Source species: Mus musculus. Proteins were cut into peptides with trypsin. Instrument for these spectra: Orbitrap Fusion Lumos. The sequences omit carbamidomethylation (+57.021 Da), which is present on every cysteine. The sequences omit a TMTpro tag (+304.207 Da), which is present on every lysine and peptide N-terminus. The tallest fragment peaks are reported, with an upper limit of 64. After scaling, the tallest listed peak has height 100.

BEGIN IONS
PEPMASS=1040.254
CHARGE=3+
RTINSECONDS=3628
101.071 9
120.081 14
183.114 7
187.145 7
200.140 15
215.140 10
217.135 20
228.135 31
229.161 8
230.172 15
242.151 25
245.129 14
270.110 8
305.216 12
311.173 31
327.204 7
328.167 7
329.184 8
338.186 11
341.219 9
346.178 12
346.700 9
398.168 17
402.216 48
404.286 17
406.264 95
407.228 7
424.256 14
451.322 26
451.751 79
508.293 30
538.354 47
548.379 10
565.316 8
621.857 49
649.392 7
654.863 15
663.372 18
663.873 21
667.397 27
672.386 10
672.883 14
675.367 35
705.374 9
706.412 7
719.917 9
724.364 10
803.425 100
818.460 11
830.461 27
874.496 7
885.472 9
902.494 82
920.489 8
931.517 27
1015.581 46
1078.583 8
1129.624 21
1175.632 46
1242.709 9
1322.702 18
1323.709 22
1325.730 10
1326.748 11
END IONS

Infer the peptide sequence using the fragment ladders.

The precursor ion at m/z 1040.254 carries charge 3+, so its neutral mass is 3117.740 Da.

Reading the y ions from the C-terminus, with water plus a proton (19.018) as the start:
y1 451.322: +432.304 = K(+304.21)
y2 538.354: +87.032 = S
y3 667.397: +129.043 = E
y4 830.461: +163.064 = Y
y5 931.517: +101.056 = T
y6 1078.583: +147.066 = F
y7 1175.632: +97.049 = P
y8 1322.702: +147.070 = F
Gap between the last y ion and the whole peptide (MH+): 1796.05 = an unassigned stretch

b series, reading in from the N-terminus, initial value a proton (1.007):
b1 406.264: +405.257 = T with the terminal +304.21
b ion 675.367: +269.103 = an unassigned stretch
b ion 803.425: +128.058 = Q
b ion 902.494: +99.069 = V
b ion 1015.581: +113.087 = L/I
b ion 1129.624: +114.043 = N
b ion 1242.709: +113.085 = L/I

From b 1242.709, y 1322.702 and the neutral mass: 554.34 = an unassigned stretch

These singly charged ions give only part of the sequence: T{269.103}QVLNL{554.34}FPFTYESK. L is written for L/I.

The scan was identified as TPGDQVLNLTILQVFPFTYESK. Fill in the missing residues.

PGD weighs 269.101, for the gap of 269.103.
TILQV weighs 554.343, for the gap of 554.34.
The peptide's calculated mass is 3117.725 Da.

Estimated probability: 0.99
Ion assignments:
b5: 803.43
b1: 406.26
b6: 902.49
y2: 538.35
b7: 1015.58
y7: 1175.63
b4: 675.37
internal NLT-H2O: 311.17
internal QV: 228.14
y4: 830.46
y3: 667.40
y5: 931.52
y1: 451.32
internal LQ: 242.15
y8 M+1: 1323.71
b8: 1129.62
internal FP-CO: 217.14
y8: 1322.70
internal PGDQ: 398.17
internal QV-CO: 200.14
imm(F): 120.08
internal FP: 245.13
cleaved tag: 305.22
internal PFT: 346.18
internal LT: 215.14
b9: 1242.71
internal QVL: 341.22
imm(Q): 101.07
b6-NH3: 885.47
internal PGD: 270.11
y6: 1078.58
internal NLT: 329.18
internal LT-CO: 187.15
internal PFT-H2O: 328.17
y3-H2O: 649.39
a6: 874.50
internal VLN: 327.20